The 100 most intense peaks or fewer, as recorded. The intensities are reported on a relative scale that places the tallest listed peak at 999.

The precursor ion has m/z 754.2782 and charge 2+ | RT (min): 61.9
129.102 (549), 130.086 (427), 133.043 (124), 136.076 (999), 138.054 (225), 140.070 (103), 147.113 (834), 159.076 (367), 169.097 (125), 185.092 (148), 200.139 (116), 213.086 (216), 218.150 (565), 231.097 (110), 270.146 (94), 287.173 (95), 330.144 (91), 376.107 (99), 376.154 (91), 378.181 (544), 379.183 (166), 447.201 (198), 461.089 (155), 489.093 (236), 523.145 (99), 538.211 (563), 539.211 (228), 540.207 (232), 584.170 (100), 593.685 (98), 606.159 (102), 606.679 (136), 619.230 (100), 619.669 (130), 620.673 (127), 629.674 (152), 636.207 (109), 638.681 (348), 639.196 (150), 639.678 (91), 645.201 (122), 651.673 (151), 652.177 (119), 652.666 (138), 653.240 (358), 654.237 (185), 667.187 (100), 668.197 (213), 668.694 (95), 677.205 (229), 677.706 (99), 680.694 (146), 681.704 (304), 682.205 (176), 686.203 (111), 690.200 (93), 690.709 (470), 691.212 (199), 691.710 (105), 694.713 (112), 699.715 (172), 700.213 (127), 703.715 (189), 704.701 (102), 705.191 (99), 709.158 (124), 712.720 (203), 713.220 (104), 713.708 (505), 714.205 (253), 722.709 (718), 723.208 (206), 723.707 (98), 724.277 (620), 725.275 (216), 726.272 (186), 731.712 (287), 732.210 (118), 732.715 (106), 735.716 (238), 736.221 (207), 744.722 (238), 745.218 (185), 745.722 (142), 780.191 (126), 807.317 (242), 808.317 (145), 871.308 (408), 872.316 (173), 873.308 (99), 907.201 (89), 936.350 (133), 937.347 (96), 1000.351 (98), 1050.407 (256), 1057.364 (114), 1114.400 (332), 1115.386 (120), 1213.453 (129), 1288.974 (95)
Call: ETYGE(cam)M(ox)ADC(cam)C(cam)AK
Match probability: 70%
Neutral mass: 1506.542 Da
Assignments:
136.076  imm. Y
147.113  y1+
724.277  y6+
218.150  y2+
538.211  y4+
129.102  y1-H2O+
378.181  y3+
130.086  y1-NH3+
871.308  y7+
653.240  y5+
1114.400  y9+
807.317  y7-CH4SO+
539.211  y4+ 13C
725.275  y6+ 13C
213.086  b2-H2O+
726.272  y6+ 13C2
872.316  y7+ 13C
379.183  y3+ 13C
808.317  y7-CH4SO+ 13C
133.043  imm. C(cam)
200.139  y2-H2O+
1057.364  y8+
231.097  b2+
636.207  y5-NH3+
619.230  b5-H2O+
376.154  b3-H2O+

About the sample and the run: The sample derives from Homo sapiens. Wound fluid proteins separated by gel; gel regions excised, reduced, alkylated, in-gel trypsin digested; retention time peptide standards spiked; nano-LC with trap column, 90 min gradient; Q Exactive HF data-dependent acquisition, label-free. Recorded for this sample: material: wound fluid; clinical group: fingertip amputation wound; treatment: silicone finger cap. The proteins had been digested by trypsin. Analysis was carried out on Q Exactive HF.